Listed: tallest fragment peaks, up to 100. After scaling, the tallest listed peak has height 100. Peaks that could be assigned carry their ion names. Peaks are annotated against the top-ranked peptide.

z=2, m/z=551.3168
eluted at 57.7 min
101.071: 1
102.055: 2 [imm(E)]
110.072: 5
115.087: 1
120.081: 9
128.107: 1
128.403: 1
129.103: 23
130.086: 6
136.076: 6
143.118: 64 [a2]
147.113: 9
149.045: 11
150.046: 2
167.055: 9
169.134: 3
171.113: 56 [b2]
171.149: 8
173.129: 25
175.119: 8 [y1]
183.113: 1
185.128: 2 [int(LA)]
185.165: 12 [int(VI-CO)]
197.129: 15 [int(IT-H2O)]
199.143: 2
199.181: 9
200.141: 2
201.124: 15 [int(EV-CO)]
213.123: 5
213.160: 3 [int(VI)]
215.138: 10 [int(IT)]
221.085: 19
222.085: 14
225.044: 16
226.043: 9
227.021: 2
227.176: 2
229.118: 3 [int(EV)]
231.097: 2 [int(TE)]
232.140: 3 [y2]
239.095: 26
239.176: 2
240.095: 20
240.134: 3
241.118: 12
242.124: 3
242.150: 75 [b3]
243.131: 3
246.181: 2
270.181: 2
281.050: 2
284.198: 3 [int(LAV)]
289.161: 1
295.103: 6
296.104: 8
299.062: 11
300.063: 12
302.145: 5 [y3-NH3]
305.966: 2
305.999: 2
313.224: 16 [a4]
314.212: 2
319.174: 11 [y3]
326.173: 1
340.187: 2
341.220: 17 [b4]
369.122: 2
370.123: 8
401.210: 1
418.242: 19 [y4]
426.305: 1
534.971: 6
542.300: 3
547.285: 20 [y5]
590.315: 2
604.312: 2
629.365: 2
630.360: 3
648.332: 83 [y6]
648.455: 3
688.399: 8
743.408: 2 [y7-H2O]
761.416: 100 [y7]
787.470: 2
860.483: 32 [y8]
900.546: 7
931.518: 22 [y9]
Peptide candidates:
* GLAVITEVSGR: secure
Molecular formula: C47H84N14O16 | Matched intensity: 62% | Backbone bonds with an ion: 9 of 10 | Observed mass: 1100.619 Da | Residues whose order the peaks leave open: G1-L2

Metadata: The sample is from Clostridioides difficile 630. Conditions of this sample: strain: 630; material: spores; extract: total spore proteins, urea 8 M. For digestion, trypsin was used. How were the spectra acquired? On Q Exactive HF, using HCD.